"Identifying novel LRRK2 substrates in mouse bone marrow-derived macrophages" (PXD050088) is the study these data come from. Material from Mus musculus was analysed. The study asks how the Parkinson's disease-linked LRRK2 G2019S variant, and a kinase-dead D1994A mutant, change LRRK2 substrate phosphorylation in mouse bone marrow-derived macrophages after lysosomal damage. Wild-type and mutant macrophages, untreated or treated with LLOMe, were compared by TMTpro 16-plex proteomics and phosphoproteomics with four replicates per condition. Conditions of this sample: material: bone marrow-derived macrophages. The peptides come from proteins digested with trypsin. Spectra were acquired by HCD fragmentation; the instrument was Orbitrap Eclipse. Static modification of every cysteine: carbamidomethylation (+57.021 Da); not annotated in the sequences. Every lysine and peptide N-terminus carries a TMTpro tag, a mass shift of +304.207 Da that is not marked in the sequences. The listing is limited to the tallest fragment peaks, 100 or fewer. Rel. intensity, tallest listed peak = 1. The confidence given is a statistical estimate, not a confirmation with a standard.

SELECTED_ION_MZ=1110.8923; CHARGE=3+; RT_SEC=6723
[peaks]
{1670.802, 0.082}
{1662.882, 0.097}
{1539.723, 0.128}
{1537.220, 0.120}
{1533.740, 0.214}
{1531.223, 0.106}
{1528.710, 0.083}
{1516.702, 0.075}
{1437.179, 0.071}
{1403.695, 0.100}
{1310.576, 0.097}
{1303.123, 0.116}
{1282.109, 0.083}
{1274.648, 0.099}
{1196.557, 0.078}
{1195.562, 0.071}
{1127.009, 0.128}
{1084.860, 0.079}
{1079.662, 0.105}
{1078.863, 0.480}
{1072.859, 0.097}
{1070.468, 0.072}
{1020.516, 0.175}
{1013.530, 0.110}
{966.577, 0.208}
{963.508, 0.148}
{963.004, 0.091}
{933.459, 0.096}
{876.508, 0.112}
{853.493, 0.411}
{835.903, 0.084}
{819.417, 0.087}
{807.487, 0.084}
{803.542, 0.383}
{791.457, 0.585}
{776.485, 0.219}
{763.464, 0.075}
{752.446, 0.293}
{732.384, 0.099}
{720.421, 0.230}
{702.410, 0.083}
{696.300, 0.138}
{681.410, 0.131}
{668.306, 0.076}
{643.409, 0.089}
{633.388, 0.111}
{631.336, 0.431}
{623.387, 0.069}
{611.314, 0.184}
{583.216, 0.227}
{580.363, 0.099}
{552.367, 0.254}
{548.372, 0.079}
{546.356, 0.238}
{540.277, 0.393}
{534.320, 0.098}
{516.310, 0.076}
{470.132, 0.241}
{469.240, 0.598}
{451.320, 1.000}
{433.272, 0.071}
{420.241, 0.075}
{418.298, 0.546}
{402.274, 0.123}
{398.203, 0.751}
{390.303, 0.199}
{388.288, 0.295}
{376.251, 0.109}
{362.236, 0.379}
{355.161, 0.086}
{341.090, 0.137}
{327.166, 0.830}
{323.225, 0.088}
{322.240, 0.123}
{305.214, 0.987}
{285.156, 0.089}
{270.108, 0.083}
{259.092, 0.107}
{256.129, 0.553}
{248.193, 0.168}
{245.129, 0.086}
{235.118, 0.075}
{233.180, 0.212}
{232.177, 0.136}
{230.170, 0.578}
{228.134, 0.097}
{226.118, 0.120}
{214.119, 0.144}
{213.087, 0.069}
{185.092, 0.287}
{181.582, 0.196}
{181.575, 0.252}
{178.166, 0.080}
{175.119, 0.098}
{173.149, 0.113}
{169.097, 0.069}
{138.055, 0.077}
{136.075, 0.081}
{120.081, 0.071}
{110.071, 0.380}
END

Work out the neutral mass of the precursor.
First m/z − 1.00728, then × 3: 3329.655 Da.

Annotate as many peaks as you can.
110.071 is Imm-H | 136.075 is Imm-Y | 256.129 is internal-SAP | 305.214 is cleaved tag | 355.161 is internal-PQE | 390.303 is a1 | 418.298 is b1 | 451.320 is y1 | 470.132 is internal-PY[+79.9663]E | 546.356 is b2 | 552.367 is y2 | 583.216 is internal-PY[+79.9663]EL | 633.388 is b3 | 681.410 is y3 | 696.300 is internal-PY[+79.9663]ELL | 702.410 is b4-H2O | 720.421 is b4 | 752.446 is y4 | 763.464 is a5 | 791.457 is b5 | 853.493 is y5 | 966.577 is y6 | 1079.662 is y7 | 1274.648 is b9 | 1403.695 is b10

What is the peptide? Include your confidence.
- IQSSAPQEEEEHPY[+79.9663]ELLLTAETK | 99%

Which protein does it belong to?
Ankyrin repeat and SAM domain-containing protein 1A (Anks1a, P59672), residues 459 to 481 (not unique: other genes encoding it, 1).

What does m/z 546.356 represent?
The signal at m/z 546.356 corresponds to b2, namely the first 2 residues (IQ), charge 1+.

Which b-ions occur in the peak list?
b1, b2, b3, b4, b5, b9 and b10.